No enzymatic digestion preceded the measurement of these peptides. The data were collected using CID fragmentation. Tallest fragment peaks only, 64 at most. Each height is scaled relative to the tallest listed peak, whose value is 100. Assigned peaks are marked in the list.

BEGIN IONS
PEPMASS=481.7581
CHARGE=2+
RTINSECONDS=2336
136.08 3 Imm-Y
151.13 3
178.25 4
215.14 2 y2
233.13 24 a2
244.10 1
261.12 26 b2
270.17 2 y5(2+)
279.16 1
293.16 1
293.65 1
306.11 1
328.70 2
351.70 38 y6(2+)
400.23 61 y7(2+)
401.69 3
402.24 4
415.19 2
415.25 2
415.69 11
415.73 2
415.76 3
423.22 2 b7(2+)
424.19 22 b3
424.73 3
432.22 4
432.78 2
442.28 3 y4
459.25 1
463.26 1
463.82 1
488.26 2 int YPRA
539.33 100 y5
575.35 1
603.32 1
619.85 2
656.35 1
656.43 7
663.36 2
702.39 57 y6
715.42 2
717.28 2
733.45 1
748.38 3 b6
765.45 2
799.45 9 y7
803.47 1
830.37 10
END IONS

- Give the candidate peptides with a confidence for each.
  YPYPRAPV (0.99)

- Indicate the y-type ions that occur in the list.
  y2, y4, y5, y6 and y7.

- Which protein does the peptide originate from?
  Heterogeneous nuclear ribonucleoprotein U (HNRNPU, Q00839), residues 751 to 758.

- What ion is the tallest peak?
  The peak at m/z 539.33 is the ion y5, which here means the last 5 residues (PRAPV), charge 1+.

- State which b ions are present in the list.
  b2, b3, b6 and b7.